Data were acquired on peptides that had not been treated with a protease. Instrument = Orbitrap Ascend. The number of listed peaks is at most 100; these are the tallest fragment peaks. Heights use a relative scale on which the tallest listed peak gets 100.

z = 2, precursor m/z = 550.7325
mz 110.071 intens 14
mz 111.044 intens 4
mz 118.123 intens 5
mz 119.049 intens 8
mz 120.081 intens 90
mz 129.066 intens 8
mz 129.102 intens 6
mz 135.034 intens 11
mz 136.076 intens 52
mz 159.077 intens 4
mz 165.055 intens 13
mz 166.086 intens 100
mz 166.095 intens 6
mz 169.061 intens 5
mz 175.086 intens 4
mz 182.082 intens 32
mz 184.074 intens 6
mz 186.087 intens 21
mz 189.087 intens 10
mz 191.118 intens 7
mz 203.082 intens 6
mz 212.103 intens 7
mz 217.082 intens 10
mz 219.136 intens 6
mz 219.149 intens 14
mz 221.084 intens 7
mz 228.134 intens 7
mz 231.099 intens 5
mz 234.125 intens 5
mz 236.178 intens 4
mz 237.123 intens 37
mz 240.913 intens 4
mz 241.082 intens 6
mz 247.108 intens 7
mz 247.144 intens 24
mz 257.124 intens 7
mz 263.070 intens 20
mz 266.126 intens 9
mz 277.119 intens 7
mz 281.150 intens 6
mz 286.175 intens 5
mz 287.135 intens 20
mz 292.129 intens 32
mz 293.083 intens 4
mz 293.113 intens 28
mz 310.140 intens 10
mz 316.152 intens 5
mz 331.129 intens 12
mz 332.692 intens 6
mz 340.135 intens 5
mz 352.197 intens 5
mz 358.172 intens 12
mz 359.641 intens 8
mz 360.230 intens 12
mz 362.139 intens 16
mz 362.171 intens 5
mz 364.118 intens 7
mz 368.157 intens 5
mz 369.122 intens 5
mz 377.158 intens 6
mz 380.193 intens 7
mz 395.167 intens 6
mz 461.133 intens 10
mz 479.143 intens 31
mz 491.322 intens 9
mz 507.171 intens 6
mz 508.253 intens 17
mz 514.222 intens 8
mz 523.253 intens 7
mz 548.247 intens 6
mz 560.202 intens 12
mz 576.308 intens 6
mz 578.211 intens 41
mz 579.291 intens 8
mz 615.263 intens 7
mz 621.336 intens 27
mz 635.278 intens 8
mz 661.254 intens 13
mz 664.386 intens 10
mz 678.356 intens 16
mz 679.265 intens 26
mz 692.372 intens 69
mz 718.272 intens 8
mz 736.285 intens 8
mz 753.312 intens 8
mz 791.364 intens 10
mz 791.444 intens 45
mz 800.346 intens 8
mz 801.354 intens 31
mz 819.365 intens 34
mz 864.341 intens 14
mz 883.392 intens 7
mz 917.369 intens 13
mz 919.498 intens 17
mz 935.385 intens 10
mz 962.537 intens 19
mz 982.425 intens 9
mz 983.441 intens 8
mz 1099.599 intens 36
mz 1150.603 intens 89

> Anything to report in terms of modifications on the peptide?
Yes, the peptide has oxidation on M3.

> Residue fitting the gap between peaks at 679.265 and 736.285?
That is a gap of 57.020, so it matches glycine (G) (residue mass 57.021).

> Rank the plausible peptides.
* SEM[Oxidation]DVTGQAF: 0.99

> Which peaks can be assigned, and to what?
120.081 [immonium F] | 166.086 [y1] | 189.087 [a2] | 217.082 [b2] | 237.123 [y2] | 257.124 [int. GQA] | 287.135 [int. TGQ] | 316.152 [int. DVT] | 358.172 [int. TGQA] | 362.139 [int. M[Oxidation]DV] | 364.118 [b3] | 461.133 [b4-H2O] | 479.143 [b4] | 523.253 [y5] | 560.202 [b5-H2O] | 578.211 [b5] | 615.263 [b6-CH4SO] | 661.254 [b6-H2O] | 679.265 [b6] | 718.272 [b7-H2O] | 736.285 [b7] | 800.346 [b8-CH4SO] | 864.341 [b8] | 917.369 [b9-H2O] | 935.385 [b9]
Looks chimeric with: IEHQIAVQY, charge 2, m/z 550.79; its peaks: 182.082 [y1] | 310.140 [y2] | 380.193 [b3] | 508.253 [b4] | 621.336 [b5] | 692.372 [b6] | 791.444 [b7] | 919.498 [b8]